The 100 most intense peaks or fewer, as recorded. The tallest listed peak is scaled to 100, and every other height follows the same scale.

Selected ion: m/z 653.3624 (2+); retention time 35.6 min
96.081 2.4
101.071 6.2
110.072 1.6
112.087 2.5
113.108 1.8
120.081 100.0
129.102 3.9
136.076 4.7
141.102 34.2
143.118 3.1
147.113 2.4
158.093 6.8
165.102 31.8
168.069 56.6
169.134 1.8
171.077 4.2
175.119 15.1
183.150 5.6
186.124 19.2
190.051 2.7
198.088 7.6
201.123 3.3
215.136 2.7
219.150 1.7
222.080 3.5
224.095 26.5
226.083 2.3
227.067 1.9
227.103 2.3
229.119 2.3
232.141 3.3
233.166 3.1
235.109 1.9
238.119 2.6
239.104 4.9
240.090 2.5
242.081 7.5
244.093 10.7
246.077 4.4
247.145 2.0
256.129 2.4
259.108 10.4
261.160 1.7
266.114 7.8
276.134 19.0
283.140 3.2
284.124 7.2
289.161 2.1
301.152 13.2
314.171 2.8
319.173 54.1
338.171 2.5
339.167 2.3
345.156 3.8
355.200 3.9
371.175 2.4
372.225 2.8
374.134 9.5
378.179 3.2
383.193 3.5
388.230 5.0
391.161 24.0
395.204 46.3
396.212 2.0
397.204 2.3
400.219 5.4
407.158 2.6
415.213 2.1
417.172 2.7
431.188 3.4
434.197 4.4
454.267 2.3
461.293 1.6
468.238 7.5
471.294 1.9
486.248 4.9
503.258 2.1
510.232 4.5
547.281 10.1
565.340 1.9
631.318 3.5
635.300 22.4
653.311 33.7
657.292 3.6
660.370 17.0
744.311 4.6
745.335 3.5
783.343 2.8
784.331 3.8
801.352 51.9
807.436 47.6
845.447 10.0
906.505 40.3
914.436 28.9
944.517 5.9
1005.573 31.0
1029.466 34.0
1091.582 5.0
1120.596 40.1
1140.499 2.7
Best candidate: (cam)-KDVVFLIDGSR (prob. 0.85)
Mods: carbamidomethylation on the N-terminus; Molecular formula: C58H96N16O18; Theoretical neutral mass: 1304.7089 Da; Precursor mass error: +1.1 ppm; Intensity explained: 41%; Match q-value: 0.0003; Protein match: Collagen alpha-3(VI) chain (Col6a3, E9PWQ3); Protein positions: 1229-1239; Residues the ladder does not order: G9-S10
What each peak is:
120.08	imm. F
319.17	y3
807.44	y7
906.51	y8
1120.60	y10
1005.57	y9
186.12	b1
660.37	y6
175.12	y1
301.15	b2
547.28	y5
284.12	b2-17
158.09	y1-17
400.22	b3
434.20	y4
383.19	b3-17
201.12	internal-ID-28
283.14	b2-18
233.17	internal-FL-28
372.23	a3
314.17	internal-DVV
417.17	y4-17
112.09	imm. R-17
229.12	internal-ID
247.15	internal-VF
219.15	internal-VF-28
261.16	internal-FL

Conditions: The sample comes from Mus musculus. Conditions of this sample: strain: C57BL/6; material: knee joint cartilage; health: osteoarthritis (anterior cruciate ligament transection). Proteolysis was carried out with trypsin. Mass spectrometer: Q Exactive HF.